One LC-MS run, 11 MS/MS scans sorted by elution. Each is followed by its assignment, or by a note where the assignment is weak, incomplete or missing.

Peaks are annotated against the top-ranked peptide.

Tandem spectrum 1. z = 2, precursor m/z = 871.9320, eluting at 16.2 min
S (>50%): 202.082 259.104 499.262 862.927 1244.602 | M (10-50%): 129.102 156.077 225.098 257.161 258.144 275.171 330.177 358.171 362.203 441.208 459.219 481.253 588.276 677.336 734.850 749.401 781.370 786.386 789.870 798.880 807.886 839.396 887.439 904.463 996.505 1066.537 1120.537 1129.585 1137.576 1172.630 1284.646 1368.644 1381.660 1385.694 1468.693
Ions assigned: 275.171 y2, 362.203 y3, 499.262 y4, 839.396 y7, 1066.537 y9, 1137.576 y10, 1284.646 y11, 1385.694 y12, 202.082 b2, 259.104 b3, 358.171 b4, 459.219 b5, 904.463 b9, 1244.602 b12, 1381.660 b13, 1468.693 b14, 734.850 b14++, 798.880 b15++, 129.102 y1-H2O, 257.161 y2-H2O, 258.144 y2-NH3, 481.253 y4-H2O, 441.208 b5-H2O, 588.276 b6-H2O, 887.439 b9-NH3, 789.870 b15-H2O++, 330.177 a4, 862.927 prec-H2O++, 225.098 int(HS)
Proposed peptides:
- (cam)-SGGVTFAARPQDHSQK (0.75)

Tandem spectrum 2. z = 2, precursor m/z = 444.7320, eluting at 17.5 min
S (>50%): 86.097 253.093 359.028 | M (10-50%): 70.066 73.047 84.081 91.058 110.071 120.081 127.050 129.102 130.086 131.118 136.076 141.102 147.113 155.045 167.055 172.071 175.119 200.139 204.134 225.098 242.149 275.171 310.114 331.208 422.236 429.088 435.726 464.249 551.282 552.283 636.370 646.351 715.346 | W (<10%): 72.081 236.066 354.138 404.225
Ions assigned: no assignments
Proposed peptides: not identified

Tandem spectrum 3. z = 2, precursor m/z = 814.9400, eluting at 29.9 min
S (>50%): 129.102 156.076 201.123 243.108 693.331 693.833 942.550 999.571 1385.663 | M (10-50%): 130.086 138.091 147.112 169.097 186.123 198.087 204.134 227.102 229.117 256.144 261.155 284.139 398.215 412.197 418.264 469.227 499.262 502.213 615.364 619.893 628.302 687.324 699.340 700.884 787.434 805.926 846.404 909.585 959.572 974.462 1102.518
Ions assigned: no assignments
Proposed peptides: unidentified

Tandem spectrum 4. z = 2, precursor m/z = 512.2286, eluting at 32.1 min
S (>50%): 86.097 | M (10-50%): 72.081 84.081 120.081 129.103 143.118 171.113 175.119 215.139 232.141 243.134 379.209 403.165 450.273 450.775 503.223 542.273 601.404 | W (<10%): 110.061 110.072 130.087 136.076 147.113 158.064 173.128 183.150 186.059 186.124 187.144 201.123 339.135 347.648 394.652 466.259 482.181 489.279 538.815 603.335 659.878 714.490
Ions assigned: 175.119 y1, 232.141 y2, 379.209 y3, 542.273 y4, 201.123 b2, 482.181 b4, 403.165 y6-H2O++, 173.128 a2, 503.223 prec-H2O++, 86.097 imm L/I, 120.081 imm F, 136.076 imm Y
Proposed peptides:
- SLEQYFGR with an aluminium ion in place of three protons (+23.958 Da) (unlocalised) (0.90)

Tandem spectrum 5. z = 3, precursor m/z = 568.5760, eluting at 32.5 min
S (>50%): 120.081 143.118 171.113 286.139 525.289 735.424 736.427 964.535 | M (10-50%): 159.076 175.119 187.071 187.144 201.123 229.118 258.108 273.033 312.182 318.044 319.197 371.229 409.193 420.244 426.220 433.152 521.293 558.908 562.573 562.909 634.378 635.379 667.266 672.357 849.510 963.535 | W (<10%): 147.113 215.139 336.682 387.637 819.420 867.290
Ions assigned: 175.119 y1, 426.220 y3, 525.289 y4, 672.357 y5, 336.682 y5++, 819.420 y6, 667.266 y10++, 187.071 b2, 258.108 b3, 409.193 y3-NH3, 867.290 b8-H2O, 159.076 a2, 562.573 prec-H2O+++, 120.081 imm F, 562.909 prec-H2O+++ isotope
Proposed peptides:
- DAALSC(cam)DQFFVNHR with an aluminium ion in place of three protons (+23.958 Da); the site is not settled (0.90)

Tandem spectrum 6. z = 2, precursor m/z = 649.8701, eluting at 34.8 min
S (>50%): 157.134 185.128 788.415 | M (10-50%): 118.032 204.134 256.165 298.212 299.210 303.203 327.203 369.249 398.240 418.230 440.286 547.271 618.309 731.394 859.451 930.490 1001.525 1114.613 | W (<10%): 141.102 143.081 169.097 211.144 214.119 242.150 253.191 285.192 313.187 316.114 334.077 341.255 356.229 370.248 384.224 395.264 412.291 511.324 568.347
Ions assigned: no assignments
Proposed peptides: none found

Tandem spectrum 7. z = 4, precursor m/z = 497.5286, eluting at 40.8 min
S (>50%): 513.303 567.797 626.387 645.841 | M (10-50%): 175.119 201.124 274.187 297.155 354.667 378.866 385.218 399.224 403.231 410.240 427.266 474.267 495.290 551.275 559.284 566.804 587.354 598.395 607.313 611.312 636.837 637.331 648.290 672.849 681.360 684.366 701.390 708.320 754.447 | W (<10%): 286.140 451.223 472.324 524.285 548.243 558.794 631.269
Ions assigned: no assignments
Proposed peptides: no reliable match

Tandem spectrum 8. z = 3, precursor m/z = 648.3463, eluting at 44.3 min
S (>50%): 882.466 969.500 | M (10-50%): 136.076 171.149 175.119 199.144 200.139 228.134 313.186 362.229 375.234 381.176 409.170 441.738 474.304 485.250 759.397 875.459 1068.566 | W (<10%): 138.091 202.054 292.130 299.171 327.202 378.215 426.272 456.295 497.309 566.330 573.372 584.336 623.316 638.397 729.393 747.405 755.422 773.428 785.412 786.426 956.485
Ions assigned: 175.119 y1, 375.234 y3, 474.304 y4, 573.372 y5, 785.412 y7, 882.466 y8, 441.738 y8++, 969.500 y9, 485.250 y9++, 1068.566 y10, 199.144 b2, 313.186 b3, 426.272 b4, 497.309 b5, 584.336 b6, 747.405 b7, 875.459 b8, 456.295 y4-H2O, 566.330 b6-H2O, 729.393 b7-H2O, 171.149 a2, 200.139 int(NI-CO), 228.134 int(NI), 292.130 int(YQ), 299.171 int(NIA), 327.202 int(VNI), 381.176 int(VSPN(-nh3)), 409.170 int(PN(-nh3)DV), 136.076 imm Y
Proposed peptides:
- VVNIASYQVSPN(-nh3)DVVSIR (0.75)

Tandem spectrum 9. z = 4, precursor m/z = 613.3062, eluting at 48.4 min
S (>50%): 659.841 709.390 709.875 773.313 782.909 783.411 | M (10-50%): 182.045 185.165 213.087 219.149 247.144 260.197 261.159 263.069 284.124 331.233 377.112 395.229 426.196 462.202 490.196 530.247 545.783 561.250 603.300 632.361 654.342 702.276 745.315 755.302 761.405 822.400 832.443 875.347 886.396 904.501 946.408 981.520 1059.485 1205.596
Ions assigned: 260.197 y2, 331.233 y3, 904.501 y7, 545.783 y9++, 1205.596 y10, 603.300 y10++, 659.841 y11++, 782.909 y13++, 654.342 y17+++, 263.069 b2, 377.112 b4, 490.196 b5, 702.276 b7, 773.313 b8, 886.396 b9, 426.196 b5-CH4SO, 755.302 b8-H2O, 822.400 b9-CH4SO, 462.202 a5, 745.315 a8, 213.087 int(PD), 219.149 int(FV-CO), 247.144 int(FV), 261.159 int(LF), 284.124 int(PDA), 783.411 y13++ isotope
Proposed peptides:
- DM(ox)GGLPDALFVIDADHEH(cam)IAIK (0.30)
- DM(ox)GGLPDALFVIDADH(cam)EHIAIK (0.30)
- DM(ox)GGLPDALFVIDADHE(cam)HIAIK (0.10)

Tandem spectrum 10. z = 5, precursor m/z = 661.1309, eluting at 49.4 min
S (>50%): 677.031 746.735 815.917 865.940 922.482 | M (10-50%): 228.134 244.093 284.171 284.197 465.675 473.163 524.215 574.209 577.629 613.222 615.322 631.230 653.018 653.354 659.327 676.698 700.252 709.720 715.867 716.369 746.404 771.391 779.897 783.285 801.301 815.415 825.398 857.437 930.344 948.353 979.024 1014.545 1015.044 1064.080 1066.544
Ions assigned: 284.171 y2, 825.398 y7, 1066.544 y9, 659.327 y11++, 715.867 y12++, 779.897 y13++, 815.415 y14++, 865.940 y15++, 577.629 y15+++, 922.482 y16++, 615.322 y16+++, 979.024 y17++, 653.018 y17+++, 1014.545 y18++, 676.698 y18+++, 1064.080 y19++, 709.720 y19+++, 244.093 b2, 473.163 b4, 574.209 b5, 631.230 b6, 948.353 b9, 771.391 y13-NH3++, 613.222 b6-H2O, 700.252 b7-H2O, 801.301 b8-H2O, 930.344 b9-H2O, 228.134 int(VQ), 284.197 int(VAL), 653.354 y17+++ isotope, 677.031 y18+++ isotope, 716.369 y12++ isotope, 815.917 y14++ isotope, 1015.044 y18++ isotope
Proposed peptides:
- (cam)-DANDTGSTEVQVALLTAQINHLQGHFAEHK (0.65)
- D(cam)ANDTGSTEVQVALLTAQINHLQGHFAEHK (0.05)

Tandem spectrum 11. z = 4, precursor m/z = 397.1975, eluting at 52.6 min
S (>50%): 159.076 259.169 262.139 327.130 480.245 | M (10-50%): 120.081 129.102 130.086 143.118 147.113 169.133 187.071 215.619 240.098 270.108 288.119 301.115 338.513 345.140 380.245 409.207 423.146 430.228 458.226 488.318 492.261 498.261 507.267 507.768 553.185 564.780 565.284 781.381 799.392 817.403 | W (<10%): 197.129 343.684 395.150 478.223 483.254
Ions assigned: no assignments
Proposed peptides: unknown

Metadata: Experimental condition: method: data-dependent acquisition. The protease here was trypsin. How were the ions fragmented? By HCD.